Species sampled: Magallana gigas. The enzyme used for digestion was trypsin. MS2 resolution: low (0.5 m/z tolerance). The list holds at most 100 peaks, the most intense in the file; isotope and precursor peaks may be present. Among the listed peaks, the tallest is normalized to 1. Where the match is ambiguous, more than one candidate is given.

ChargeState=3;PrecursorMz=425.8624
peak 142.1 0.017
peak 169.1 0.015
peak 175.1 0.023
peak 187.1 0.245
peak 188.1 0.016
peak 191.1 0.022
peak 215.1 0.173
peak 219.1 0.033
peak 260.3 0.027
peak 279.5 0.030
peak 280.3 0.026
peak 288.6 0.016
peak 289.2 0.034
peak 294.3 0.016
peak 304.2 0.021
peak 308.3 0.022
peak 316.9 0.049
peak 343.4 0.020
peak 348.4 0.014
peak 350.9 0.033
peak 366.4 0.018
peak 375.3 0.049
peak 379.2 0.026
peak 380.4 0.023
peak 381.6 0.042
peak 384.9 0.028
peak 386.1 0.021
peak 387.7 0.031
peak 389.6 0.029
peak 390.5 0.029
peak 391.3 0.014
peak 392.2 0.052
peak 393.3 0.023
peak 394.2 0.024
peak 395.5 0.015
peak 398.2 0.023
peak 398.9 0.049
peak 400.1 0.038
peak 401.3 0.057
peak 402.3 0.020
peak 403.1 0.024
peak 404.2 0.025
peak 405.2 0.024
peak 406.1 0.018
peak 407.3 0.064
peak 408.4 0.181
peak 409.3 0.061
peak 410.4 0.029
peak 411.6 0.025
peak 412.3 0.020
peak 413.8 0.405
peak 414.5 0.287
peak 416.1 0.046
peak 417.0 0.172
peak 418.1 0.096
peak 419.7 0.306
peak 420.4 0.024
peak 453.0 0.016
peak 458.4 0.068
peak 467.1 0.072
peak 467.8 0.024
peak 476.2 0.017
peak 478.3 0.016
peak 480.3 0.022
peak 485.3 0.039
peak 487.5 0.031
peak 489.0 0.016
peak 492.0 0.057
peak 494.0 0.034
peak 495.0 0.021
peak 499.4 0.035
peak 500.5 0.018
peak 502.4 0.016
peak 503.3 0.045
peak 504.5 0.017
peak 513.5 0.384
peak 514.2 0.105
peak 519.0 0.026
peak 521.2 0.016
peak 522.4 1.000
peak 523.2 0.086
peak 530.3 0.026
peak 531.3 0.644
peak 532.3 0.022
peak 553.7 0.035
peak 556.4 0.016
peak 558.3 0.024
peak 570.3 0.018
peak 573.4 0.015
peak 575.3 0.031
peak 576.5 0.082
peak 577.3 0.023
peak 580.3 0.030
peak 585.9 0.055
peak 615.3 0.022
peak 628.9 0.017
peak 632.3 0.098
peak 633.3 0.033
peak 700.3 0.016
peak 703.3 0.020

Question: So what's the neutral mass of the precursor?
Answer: First m/z − 1.00728, then × 3: 1274.565 Da.

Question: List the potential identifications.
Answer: DVQHYGGTENR - high, 99%

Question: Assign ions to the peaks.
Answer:
mz,ion
175.1,y1
531.3,y9^2
215.1,b2
480.3,b4
522.4,y9-H2O^2
187.1,a2

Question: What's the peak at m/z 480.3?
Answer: That's b4 at m/z 480.3, in other words the first 4 residues (DVQH), charge 1+.

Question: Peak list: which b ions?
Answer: b2 and b4.